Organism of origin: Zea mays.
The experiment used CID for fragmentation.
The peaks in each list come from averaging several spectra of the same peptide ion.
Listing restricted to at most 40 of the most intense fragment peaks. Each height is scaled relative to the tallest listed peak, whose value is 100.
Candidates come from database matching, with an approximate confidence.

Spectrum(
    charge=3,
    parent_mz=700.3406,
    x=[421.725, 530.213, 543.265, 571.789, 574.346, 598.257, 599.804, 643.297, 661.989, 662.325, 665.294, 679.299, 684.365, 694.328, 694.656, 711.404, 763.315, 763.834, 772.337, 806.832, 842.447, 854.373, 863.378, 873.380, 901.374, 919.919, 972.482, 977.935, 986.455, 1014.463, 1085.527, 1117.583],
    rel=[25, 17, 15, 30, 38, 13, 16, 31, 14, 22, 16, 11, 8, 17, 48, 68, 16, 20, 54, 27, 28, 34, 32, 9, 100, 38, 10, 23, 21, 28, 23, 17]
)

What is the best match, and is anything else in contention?
DREEIEEINEMHSLINK
Confidence: 0.99

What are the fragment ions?
y7++ 421.725, b4 530.213, y9++ 543.265, y5 574.346, y10++ 599.804, b5 643.297, y16+++ 661.989, y16+++ isotope 662.325, p-H2O+++ 694.328, p-NH3+++ 694.656, y6 711.404, b12++ 763.315, b6 772.337, b13++ 806.832, y7 842.447, b14-H2O++ 854.373, b14++ 863.378, a7 873.380, b7 901.374, b15++ 919.919, a8 986.455, b8 1014.463, y9 1085.527